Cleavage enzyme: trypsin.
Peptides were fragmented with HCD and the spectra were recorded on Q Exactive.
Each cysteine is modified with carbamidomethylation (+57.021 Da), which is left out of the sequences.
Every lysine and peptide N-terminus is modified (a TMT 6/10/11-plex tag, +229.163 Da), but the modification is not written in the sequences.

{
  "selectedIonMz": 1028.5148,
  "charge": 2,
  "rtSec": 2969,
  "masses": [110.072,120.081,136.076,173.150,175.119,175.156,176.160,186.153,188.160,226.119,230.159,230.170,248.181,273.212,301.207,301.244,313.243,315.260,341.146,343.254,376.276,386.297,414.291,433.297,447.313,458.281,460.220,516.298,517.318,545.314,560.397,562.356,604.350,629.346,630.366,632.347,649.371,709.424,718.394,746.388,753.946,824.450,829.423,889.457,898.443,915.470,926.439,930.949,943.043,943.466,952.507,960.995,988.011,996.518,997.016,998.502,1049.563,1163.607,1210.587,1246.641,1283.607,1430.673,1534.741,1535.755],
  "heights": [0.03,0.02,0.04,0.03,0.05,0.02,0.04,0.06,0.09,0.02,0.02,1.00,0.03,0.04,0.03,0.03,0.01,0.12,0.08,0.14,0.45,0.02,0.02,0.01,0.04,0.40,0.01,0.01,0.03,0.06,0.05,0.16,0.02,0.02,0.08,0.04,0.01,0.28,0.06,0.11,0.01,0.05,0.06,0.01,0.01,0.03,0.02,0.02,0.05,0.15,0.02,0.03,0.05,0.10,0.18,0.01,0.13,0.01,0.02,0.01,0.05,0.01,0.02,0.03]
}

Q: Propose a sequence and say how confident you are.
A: IDSSNM(ox)NPQDFWK
Confidence in the match: almost certain, 99%

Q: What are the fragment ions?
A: 230.170 [whole tag], 376.276 [y1], 458.281 [b2], 709.424 [y3], 997.016 [parent-CH4SO^2 13C], 562.356 [y2], 943.466 [b7-CH4SO], 343.254 [b1], 1049.563 [y6], 315.260 [a1], 746.388 [b5], 996.518 [parent-CH4SO^2], 341.146 [int. PQD], 545.314 [b3], 718.394 [a5], 829.423 [b6-CH4SO], 824.450 [y4], 1283.607 [b10-CH4SO], 632.347 [b4], 517.318 [a3], 604.350 [a4], 226.119 [int. PQ], 1534.741 [y11-CH4SO], 952.507 [y5], 120.081 [Imm-F], 1430.673 [b11-CH4SO], 1163.607 [y7], 1246.641 [y8-CH4SO]